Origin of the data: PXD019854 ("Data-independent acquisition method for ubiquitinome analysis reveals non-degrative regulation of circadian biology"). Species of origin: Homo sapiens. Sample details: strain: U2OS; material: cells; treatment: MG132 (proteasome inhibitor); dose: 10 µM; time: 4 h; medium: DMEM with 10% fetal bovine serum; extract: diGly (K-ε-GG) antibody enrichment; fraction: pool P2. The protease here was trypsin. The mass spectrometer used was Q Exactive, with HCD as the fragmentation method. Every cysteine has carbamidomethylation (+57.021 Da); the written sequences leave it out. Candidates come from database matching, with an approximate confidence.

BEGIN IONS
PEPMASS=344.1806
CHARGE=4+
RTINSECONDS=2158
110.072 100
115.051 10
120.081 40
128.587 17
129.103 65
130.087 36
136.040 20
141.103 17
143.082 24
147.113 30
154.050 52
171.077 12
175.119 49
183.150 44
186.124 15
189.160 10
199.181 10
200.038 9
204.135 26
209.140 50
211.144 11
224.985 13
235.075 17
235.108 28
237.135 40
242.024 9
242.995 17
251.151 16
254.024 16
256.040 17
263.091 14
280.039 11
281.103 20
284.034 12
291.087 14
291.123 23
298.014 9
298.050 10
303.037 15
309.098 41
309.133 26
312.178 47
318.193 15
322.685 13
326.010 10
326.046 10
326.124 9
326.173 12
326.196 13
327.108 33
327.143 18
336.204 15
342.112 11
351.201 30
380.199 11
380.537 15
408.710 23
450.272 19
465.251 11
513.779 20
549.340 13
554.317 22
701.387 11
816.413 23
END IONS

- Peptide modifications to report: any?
  Yes. Modification entry: oxidation on M3 and a diglycine remnant of ubiquitin on K8.

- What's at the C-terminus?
  That is arginine (R).

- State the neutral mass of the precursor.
  (m/z − 1.00728) × 4 = 1372.693 Da.

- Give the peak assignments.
  Imm-H: 110.072
y1: 175.119
y2: 312.178
Imm-F: 120.081
y5: 816.413
y5++: 408.710
y3: 554.317
y7++: 513.779
internal PLD: 326.173
y4: 701.387
y6++: 465.251

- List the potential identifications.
  ISM[Oxidation]PLDFK[GG]HR [confident, 99%]

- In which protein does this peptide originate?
  Mitogen-activated protein kinase kinase kinase 11 (MAP3K11, Q16584), residues 492 to 501.

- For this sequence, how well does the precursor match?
  The m/z calculates to 344.1803, so the error is +0.8 ppm.

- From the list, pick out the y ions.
  y1, y2, y3, y4, y5, y6 and y7.